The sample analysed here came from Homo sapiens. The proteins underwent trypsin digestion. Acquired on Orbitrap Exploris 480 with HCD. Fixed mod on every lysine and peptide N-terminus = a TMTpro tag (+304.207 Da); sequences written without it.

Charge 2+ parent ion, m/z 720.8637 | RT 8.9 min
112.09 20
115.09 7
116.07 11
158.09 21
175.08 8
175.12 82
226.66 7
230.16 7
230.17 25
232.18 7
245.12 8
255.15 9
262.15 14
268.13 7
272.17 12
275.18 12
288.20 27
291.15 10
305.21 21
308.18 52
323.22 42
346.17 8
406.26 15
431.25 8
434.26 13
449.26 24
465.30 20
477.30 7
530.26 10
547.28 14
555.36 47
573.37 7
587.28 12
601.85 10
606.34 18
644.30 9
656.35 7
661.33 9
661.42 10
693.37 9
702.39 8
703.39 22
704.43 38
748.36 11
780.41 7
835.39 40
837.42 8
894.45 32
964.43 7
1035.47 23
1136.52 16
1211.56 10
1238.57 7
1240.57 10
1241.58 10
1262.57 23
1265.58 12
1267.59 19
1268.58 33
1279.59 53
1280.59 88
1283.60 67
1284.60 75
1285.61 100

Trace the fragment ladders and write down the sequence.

At charge 2+, a precursor m/z of 720.8637 gives a neutral mass of 1439.713 Da.

Reading the y ions from the C-terminus, with water plus a proton (19.018) as the start:
y1 175.12: +156.10 = R
y2 262.15: +87.03 = S
y? 547.28: +285.13 = perhaps E + R, or V + W (order unknown)
y? 661.33: +114.05 = tentatively N, or G + G
y? 748.36: +87.03 = S
y? 835.39: +87.03 = S
y? 964.43: +129.04 = E
y? 1035.47: +71.04 = A
Last y ion to whole peptide (MH+): 405.25 = T with the terminal +304.21

b ladder, read from the N-terminal end, beginning with a proton (1.007):
b1 406.26: +405.25 = T with the terminal +304.21
b2 477.30: +71.04 = A
b3 606.34: +129.04 = E
b4 693.37: +87.03 = S
b5 780.41: +87.04 = S
b6 837.42: +57.01 = G
b7 894.45: +57.03 = G

Reading, N- to C-terminus: TAESSGG[285.13 Da]SR (unresolved stretches are given as masses).

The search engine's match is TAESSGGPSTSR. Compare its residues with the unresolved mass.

Gap 285.13 -> PST (285.132)
Total: 1439.718 Da calculated, 1439.713 Da from the precursor.

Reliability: 0.99
Peaks accounted for:
112.09  immonium R-NH3
158.09  y1-NH3
175.12  y1
245.12  y2-NH3
262.15  y2
305.21  tag ion
346.17  y3-NH3
406.26  b1
477.30  b2
530.26  y5-NH3
547.28  y5
587.28  y6-NH3
606.34  b3
644.30  y7-NH3
661.33  y7
693.37  b4
748.36  y8
780.41  b5
835.39  y9
837.42  b6
894.45  b7
964.43  y10
1035.47  y11